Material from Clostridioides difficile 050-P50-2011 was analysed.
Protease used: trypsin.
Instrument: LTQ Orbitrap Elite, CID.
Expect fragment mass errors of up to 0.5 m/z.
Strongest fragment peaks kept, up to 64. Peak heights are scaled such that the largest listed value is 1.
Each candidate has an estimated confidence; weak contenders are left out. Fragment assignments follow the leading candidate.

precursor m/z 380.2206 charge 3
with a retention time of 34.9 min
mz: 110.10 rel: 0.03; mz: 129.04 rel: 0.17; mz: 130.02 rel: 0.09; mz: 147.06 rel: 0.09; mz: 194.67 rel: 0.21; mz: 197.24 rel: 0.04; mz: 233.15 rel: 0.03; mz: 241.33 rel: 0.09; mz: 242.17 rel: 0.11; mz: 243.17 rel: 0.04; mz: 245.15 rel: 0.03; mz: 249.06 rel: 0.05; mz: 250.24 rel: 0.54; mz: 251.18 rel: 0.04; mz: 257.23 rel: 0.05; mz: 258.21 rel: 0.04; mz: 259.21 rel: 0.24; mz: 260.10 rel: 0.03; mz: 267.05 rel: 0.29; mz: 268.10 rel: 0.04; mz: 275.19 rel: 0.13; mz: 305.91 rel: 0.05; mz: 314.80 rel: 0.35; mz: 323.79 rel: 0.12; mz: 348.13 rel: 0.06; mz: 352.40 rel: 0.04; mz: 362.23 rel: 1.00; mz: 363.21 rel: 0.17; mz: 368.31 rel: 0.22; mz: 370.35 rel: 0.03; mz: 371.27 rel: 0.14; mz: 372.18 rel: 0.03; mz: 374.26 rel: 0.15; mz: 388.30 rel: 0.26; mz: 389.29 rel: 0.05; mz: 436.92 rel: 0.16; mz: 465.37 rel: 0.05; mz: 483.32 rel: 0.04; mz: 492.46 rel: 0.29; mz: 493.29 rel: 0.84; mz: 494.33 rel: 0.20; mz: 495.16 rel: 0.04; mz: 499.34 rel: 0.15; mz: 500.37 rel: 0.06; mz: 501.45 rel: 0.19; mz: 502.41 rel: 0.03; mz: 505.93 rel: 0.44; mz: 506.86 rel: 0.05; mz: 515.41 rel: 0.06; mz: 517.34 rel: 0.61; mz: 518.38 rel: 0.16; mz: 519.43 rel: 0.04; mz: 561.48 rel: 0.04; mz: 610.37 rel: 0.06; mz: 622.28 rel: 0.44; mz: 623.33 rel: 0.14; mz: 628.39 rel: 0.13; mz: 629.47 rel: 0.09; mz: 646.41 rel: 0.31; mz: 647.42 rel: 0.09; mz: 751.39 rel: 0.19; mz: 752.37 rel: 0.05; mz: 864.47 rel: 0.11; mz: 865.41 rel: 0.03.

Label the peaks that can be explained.
- y1, 147.06
- y2, 275.19
- y3, 388.30
- y3^2, 194.67
- y4, 517.34
- y4^2, 259.21
- y5, 646.41
- y5^2, 323.79
- y7^2, 436.92
- y8^2, 501.45
- b2, 267.05
- b4, 493.29
- b5, 622.28
- b6, 751.39
- b7, 864.47
- y2-18, 257.23
- y3-18, 370.35
- y4-18, 499.34
- y4-18^2, 250.24
- y5-18, 628.39
- y5-18^2, 314.80
- y8-18^2, 492.46
- b2-18, 249.06
- b3-18, 362.23
- y3-17 or y6-18^2, 371.27
- prec-18^3, 374.26
- b3-18 iso1, 363.21
- y3 iso1, 389.29
- b4 iso1, 494.33
- y4 iso1, 518.38
- b5 iso1, 623.33
- y5 iso1, 647.42
- b6 iso1, 752.37
- b7 iso1, 865.41

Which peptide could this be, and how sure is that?
HEILEEIKK [0.99]